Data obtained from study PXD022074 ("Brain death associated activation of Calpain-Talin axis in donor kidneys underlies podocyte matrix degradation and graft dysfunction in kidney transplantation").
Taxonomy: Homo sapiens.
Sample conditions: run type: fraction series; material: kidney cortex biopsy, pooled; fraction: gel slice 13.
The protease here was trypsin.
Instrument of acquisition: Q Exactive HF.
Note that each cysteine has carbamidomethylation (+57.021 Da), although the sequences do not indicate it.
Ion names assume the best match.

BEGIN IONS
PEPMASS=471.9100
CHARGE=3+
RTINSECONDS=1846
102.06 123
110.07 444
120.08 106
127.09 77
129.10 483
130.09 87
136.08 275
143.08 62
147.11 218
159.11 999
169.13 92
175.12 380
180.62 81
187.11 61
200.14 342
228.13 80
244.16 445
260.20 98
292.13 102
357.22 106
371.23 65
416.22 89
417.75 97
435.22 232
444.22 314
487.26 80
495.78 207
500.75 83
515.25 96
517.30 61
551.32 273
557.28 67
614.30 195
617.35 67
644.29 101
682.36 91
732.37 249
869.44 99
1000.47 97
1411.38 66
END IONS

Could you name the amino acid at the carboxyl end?
Arginine, written R.

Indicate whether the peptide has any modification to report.
Nope.

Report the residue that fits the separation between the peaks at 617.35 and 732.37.
It works out to 115.02, which fits aspartate (D) (residue mass 115.03).

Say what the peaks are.
110.07 (Imm-H) | 159.11 (a(2)) | 175.12 (y(1)) | 187.11 (b(2)) | 200.14 (internal-NI-28) | 228.13 (internal-NI) | 435.22 (y(6)^2+) | 500.75 (y(7)^2+) | 557.28 (y(8)^2+) | 614.30 (y(9)^2+) | 617.35 (y(4)) | 732.37 (y(5)) | 869.44 (y(6)) | 1000.47 (y(7))

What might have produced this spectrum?
#1 SVNIMHDKWQR (prob. 90%)

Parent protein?
Cytochrome P450 4F11 (CYP4F11, Q9HBI6), residues 170 to 180.

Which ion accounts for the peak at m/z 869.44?
The peak at m/z 869.44 is assigned to y(6), which represents the last 6 residues (HDKWQR), charge 1+.

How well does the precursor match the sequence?
A theoretical m/z of 471.9067 puts the error at +7.0 ppm.